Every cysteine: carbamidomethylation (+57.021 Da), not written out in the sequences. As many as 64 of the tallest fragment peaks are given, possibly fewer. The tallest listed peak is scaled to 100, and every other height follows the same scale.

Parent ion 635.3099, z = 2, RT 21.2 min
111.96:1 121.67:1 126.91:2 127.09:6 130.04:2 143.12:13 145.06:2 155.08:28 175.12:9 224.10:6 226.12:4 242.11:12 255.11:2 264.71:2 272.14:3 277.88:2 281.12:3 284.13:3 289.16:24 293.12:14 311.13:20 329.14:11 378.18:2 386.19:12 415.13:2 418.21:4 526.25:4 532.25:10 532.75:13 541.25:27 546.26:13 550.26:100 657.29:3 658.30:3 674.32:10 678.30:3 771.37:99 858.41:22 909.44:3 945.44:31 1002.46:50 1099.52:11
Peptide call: GLPGSSPQQENR (confidence 99%)
Modified residues: none
Calculated monoisotopic mass: 1268.6109 Da
Mass error: -4.5 ppm
Protein match: Prickle-like protein 4 (PRICKLE4, Q2TBC4)
Residues: 261-272
Taxon: Homo sapiens
Measured neutral mass: 1268.605 Da
Stretches of unproven order: G1-L2
Identified fragments: 127.09 -> PG-CO internal, 143.12 -> a2, 145.06 -> GS internal, 155.08 -> PG internal, 175.12 -> y1, 224.10 -> PGS-H2O internal, 226.12 -> PQ internal, 242.11 -> PGS internal, 272.14 -> y2-NH3, 289.16 -> y2, 329.14 -> PGSS internal, 386.19 -> y6²⁺, 418.21 -> y3, 541.25 -> y10-H2O²⁺, 546.26 -> y4, 550.26 -> y10²⁺, 657.29 -> y5-NH3, 674.32 -> y5, 771.37 -> y6, 858.41 -> y7, 945.44 -> y8, 1002.46 -> y9, 1099.52 -> y10

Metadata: The material is from Homo sapiens. Proteolysis: trypsin. Fragmentation type: HCD.